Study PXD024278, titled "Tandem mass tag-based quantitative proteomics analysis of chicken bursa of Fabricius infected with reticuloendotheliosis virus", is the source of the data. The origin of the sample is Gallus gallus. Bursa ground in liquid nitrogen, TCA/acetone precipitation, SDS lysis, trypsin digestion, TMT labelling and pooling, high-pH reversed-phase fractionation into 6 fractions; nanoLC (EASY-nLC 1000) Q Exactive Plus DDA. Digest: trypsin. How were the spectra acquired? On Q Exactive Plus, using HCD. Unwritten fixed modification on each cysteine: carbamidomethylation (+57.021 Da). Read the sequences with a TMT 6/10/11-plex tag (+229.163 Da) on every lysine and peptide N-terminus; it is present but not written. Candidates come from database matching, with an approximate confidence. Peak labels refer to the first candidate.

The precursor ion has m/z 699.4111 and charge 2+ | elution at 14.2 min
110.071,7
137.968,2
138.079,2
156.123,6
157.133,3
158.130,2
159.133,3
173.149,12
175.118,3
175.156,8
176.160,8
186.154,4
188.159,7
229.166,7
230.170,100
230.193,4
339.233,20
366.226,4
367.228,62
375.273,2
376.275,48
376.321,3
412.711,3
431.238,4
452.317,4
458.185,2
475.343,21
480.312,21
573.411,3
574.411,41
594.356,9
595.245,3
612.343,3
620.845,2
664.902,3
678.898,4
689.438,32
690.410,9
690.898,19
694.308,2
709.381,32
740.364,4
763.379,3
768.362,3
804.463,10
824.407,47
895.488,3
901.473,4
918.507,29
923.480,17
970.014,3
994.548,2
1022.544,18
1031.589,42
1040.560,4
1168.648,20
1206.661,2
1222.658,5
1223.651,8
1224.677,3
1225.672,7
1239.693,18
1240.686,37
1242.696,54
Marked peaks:
H immonium	110.071
whole tag	230.170
a1	339.233
b1	367.228
y1	376.275
b5^2	412.711
a2	452.317
internal-LNDD	458.185
y2	475.343
b2	480.312
y3	574.411
b3	594.356
y4	689.438
parent-18^2	690.410
parent-17^2	690.898
b4	709.381
y5	804.463
b5	824.407
y6-17	901.473
y6	918.507
b6	923.480
a7	994.548
b7	1022.544
y7	1031.589
Sequence: HLNDDVVK (near certain)
PTMs: only the fixed ones
Elemental formula: C56[13C]8H106N14[15N]2O18
Theoretical neutral mass: 1396.8080 Da
Precursor error: -0.3 ppm
Matched intensity: 68%
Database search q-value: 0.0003
Protein: Caveolin-1 (CAV1, P35431)
Observed mass: 1396.808 Da